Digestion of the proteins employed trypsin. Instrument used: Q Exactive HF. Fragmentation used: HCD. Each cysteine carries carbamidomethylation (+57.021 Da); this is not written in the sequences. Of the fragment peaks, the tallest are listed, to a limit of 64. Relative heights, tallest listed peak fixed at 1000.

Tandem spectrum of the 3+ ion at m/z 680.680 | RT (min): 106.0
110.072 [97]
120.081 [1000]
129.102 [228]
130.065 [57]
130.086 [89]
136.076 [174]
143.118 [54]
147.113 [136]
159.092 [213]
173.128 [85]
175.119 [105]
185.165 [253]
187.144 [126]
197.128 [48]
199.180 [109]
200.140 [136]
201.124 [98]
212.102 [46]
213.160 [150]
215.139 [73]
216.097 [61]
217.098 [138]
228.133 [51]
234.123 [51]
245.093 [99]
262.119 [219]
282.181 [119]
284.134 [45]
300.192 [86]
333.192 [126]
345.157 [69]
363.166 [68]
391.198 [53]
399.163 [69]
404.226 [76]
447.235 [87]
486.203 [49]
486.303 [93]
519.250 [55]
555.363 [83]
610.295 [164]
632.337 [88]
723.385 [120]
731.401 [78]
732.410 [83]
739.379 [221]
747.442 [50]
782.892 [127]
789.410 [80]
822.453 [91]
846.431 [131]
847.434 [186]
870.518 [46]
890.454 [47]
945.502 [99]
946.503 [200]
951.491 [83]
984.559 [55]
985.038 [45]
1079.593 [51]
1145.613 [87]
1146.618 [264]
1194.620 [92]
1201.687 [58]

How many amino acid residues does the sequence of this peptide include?
Residues: 16.

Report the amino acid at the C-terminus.
K = lysine.

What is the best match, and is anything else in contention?
FNTLSPWDKEVIYNWK - 99%

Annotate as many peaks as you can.
* 120.081 = imm F
* 129.102 = y1-H2O
* 130.086 = y1-NH3
* 136.076 = imm Y
* 147.113 = y1
* 159.092 = imm W
* 173.128 = internal LS-CO
* 185.165 = internal VI-CO
* 187.144 = internal TL-CO
* 197.128 = internal TL-H2O
* 201.124 = internal LS
* 213.160 = internal VI
* 215.139 = internal TL
* 216.097 = internal NT
* 234.123 = a2
* 245.093 = b2-NH3
* 262.119 = b2
* 333.192 = y2
* 345.157 = b3-H2O
* 363.166 = b3
* 391.198 = internal IYN
* 399.163 = internal PWD
* 447.235 = y3
* 610.295 = y4
* 723.385 = y5
* 739.379 = y11++
* 782.892 = y12++
* 822.453 = y6
* 951.491 = y7
* 1079.593 = y8
* 1194.620 = y9

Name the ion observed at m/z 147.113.
The ion y1 accounts for m/z 147.113: the last residue (K), charge 1+.

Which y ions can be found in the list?
y1, y2, y3, y4, y5, y6, y7, y8, y9, y11 and y12.